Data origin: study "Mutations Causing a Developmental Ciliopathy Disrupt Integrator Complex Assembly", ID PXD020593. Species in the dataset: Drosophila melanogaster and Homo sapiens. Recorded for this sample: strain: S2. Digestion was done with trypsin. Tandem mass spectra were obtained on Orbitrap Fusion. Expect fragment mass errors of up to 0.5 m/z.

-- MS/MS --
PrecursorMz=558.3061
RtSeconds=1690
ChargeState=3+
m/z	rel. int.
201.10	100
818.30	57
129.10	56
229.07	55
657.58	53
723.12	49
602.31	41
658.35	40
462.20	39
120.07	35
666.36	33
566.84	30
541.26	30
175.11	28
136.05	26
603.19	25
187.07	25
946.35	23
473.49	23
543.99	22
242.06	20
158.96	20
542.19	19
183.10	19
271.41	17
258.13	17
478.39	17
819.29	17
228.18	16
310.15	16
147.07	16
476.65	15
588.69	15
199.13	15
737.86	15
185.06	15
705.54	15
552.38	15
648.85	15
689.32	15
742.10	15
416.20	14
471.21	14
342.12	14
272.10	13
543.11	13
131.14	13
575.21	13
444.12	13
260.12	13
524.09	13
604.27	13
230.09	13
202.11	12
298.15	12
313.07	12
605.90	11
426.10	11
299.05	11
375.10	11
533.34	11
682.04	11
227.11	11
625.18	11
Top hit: DLLQAWKENLSTVR
Match confidence: 99%
Next best: n/a
PTMs: none; Formula: C74H121N21O23; Backbone bonds with an ion: 10 of 13; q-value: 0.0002; Organism: Drosophila melanogaster; Residues whose order the peaks leave open: D1-L2, W6-K7, T12-V13
Fragment ions: imm. W = 158.96 | y1 = 175.11 | a2 = 201.10 | b2 = 229.07 | b3 = 342.12 | y3 = 375.10 | y4 = 462.20 | b5 = 541.26 | p-18^3+ = 552.38 | y9^2+ = 566.84 | y5 = 575.21 | y10^2+ = 602.31 | y11^2+ = 666.36 | y6 = 689.32 | y12^2+ = 723.12 | y7 = 818.30 | y7 13C = 819.29